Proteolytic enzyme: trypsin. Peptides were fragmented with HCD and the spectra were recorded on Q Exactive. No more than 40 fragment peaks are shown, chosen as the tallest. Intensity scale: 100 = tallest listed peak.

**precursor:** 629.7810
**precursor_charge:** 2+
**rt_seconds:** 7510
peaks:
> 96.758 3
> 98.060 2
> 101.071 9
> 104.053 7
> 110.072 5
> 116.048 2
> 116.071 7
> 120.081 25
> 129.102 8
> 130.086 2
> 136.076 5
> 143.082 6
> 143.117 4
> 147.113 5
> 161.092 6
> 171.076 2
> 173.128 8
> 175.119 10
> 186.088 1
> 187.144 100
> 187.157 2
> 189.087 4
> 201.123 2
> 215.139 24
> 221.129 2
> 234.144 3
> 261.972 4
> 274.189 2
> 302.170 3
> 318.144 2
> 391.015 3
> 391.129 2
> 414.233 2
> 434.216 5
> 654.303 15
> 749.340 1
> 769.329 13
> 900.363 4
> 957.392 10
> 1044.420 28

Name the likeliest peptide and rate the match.
TLSGMDGYC[Carbamidomethyl]VR
Certainty: confident, 99%

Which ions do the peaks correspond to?
187.144: a2, 1044.420: y9, 215.139: b2, 654.303: y5, 769.329: y6, 957.392: y8, 175.119: y1, 173.128: internal-LS-CO, 104.053: M immonium, 136.076: Y immonium, 434.216: y3, 900.363: y7, 302.170: b3, 201.123: internal-LS, 391.129: internal-SGMD, 274.189: y2